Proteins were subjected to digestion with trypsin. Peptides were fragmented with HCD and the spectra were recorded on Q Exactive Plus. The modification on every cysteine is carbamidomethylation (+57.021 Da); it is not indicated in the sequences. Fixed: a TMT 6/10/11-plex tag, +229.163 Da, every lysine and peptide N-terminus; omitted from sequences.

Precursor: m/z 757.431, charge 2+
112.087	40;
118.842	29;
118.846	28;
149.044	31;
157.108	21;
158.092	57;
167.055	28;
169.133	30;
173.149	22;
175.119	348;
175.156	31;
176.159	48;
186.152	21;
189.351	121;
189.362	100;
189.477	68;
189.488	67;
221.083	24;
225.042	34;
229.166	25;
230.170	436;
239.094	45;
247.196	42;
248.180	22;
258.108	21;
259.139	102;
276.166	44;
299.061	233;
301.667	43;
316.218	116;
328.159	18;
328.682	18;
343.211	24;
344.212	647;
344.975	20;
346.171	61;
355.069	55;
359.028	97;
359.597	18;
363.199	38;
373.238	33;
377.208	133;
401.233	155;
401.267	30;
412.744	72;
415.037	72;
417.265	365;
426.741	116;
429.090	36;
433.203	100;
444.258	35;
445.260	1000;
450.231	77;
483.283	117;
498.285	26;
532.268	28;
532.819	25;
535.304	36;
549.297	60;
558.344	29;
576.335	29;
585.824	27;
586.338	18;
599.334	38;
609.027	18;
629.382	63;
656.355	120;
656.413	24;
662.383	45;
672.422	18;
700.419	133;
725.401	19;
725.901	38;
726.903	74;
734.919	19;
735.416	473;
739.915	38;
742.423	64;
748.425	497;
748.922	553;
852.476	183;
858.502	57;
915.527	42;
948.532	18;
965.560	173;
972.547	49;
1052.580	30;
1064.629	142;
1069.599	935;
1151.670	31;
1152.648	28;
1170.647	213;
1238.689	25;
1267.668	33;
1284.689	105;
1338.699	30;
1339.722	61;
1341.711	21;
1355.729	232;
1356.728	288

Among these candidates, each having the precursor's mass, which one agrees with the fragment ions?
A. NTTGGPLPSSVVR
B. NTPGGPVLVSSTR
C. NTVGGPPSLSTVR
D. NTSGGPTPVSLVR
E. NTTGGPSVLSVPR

B, which is NTPGGPVLVSSTR. b and y ions with a match: 8 for A, 22 for B, 11 for C, 8 for D and 8 for E.

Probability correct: 99%
Annotated peaks: 175.12 -> y1+, 276.17 -> y2+, 363.20 -> y3+, 450.23 -> y4+, 549.30 -> y5+, 662.38 -> y6+, 858.50 -> y8+, 915.53 -> y9+, 972.55 -> y10+, 1069.60 -> y11+, 535.30 -> y11++, 1170.65 -> y12+, 585.82 -> y12++, 344.21 -> b1+, 445.26 -> b2+, 599.33 -> b4+, 656.36 -> b5+, 852.48 -> b7+, 965.56 -> b8+, 1064.63 -> b9+, 1151.67 -> b10+, 1238.69 -> b11+, 157.11 -> y1-H2O+, 158.09 -> y1-NH3+, 259.14 -> y2-NH3+, 346.17 -> y3-NH3+, 433.20 -> y4-NH3+, 532.27 -> y5-NH3+, 1052.58 -> y11-NH3+, 948.53 -> b8-NH3+, 316.22 -> a1+, 417.27 -> a2+, 748.43 -> prec-H2O++, 748.92 -> prec-NH3++, 112.09 -> immonium R-NH3, 230.17 -> intact tag